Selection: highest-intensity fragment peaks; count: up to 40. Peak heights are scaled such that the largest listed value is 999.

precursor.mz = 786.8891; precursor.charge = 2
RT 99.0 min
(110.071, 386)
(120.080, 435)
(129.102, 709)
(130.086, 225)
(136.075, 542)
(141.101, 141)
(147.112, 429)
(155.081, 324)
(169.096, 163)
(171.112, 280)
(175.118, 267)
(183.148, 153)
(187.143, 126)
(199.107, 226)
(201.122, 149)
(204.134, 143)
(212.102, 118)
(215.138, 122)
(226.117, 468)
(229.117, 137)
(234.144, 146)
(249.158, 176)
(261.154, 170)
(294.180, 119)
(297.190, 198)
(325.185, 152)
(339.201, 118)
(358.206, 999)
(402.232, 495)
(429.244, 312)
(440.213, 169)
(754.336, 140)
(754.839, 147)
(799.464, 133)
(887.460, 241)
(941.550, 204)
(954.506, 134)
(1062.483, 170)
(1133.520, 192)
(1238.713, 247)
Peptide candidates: {"TPIQAGGYGEFSAFK": "90%"}
Modifications: none; Chemical formula: C73H105N17O22; Precursor error: +1.0 ppm; Share of listed intensity explained: 34%; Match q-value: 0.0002; Protein: non-specific serine/threonine protein kinase (BRAF, A0A671UY14); Position in protein: 808-822; Measured neutral mass: 1571.764 Da; Residues whose order the peaks leave open: T1-P2, I3-Q4, G6-A13
Identified fragments:
  129.102 y1-H2O
  136.075 imm. Y
  120.080 imm. F
  147.112 y1
  171.112 a2
  199.107 b2
  130.086 y1-NH3
  1133.520 y11
  1062.483 y10
  294.180 y2
  339.201 int. PIQ

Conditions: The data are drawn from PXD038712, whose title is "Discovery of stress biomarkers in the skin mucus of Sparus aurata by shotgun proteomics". Taxon: Sparus aurata. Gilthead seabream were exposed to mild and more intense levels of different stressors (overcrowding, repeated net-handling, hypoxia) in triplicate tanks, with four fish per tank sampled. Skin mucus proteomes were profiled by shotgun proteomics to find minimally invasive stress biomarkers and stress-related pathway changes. Sample details: material: skin mucus; treatment: hypoxia. Digestion: trypsin. MS instrument: Q Exactive.